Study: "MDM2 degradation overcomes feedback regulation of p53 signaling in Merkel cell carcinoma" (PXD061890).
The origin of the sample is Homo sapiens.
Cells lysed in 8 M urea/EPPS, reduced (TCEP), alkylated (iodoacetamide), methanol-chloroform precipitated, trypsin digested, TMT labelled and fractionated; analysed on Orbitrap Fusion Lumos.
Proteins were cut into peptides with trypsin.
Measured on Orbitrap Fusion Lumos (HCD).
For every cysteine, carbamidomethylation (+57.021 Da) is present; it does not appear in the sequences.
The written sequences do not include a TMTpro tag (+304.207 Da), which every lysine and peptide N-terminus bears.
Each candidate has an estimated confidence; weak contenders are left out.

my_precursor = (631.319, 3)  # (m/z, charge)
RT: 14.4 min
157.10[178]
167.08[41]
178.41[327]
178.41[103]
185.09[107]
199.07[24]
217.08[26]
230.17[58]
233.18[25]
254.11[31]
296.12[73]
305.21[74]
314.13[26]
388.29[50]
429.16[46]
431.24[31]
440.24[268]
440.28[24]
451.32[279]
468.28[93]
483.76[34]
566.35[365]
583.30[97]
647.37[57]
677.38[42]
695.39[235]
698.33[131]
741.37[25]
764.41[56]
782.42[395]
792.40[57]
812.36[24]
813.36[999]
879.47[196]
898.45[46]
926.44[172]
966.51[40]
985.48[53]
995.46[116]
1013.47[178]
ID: YDDDISPSEDK (prob. 99%)
Mods: only the fixed ones
Chemical formula: C69[13C]14H128N14[15N]4O31
Calculated monoisotopic mass: 1890.9344 Da
Explained intensity: 85%
Cleavages seen: 10 of 10
Order not fixed by the main ion series: none
Assignments:
m/z 813.36: b4
m/z 782.42: y4
m/z 566.35: y2
m/z 451.32: y1
m/z 440.24: y5^2+
m/z 695.39: y3
m/z 879.47: y5
m/z 157.10: internal SP-28
m/z 1013.47: b6
m/z 926.44: b5
m/z 698.33: b3
m/z 995.46: b6-18
m/z 185.09: internal SP
m/z 583.30: b2
m/z 468.28: b1
m/z 305.21: whole tag
m/z 296.12: internal PSE-18
m/z 764.41: y4-18
m/z 985.48: a6
m/z 898.45: a5
m/z 429.16: internal PSED
m/z 677.38: y3-18
m/z 167.08: internal SP-18
m/z 966.51: y6
m/z 483.76: y6^2+
m/z 431.24: y5-18^2+
m/z 314.13: internal PSE
m/z 217.08: internal SE
m/z 199.07: internal SE-18
m/z 440.28: a1